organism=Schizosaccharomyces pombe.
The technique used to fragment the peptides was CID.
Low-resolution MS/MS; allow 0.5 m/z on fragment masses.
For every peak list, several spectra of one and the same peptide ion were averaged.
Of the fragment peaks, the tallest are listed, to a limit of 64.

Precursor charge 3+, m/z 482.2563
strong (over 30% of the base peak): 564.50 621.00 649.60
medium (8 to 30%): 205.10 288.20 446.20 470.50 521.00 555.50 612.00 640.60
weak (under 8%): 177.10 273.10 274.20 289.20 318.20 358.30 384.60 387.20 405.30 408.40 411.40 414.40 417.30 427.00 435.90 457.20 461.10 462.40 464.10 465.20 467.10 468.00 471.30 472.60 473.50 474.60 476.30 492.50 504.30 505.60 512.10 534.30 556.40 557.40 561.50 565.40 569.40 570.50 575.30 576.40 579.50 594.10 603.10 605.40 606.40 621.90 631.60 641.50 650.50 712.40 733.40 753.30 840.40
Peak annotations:
288.20 → y2 +IR
504.30 → y4 +SE
605.40 → y5 +T
733.40 → y6 +Q
435.90 → y7^2+ +H
492.50 → y8^2+ +L
521.00 → y9^2+ +G
564.50 → y10^2+ +S
621.00 → y11^2+ +L
649.60 → y12^2+ +G
205.10 → b2 +FG
318.20 → b3 +L
405.30 → b4 +S
712.40 → b7 +GLH
579.50 → b11^2+
555.50 → y10-H2O^2+
612.00 → y11-H2O^2+
640.60 → y12-H2O^2+
387.20 → b4-H2O
177.10 → a2
606.40 → y5 13C
Sequence: FGLSGLHQTSEIR (0.99)
Chemical formula: C63H101N19O20
Intensity explained: 76%
Bond coverage: 10 of 12
Protein: Uncharacterized ABC transporter ATP-binding protein C16H5.08c (SPBC16H5.08c, O42943)
Protein positions: 499-511
Taxon: Schizosaccharomyces pombe
Residues whose order the peaks leave open: S10-E11, I12-R13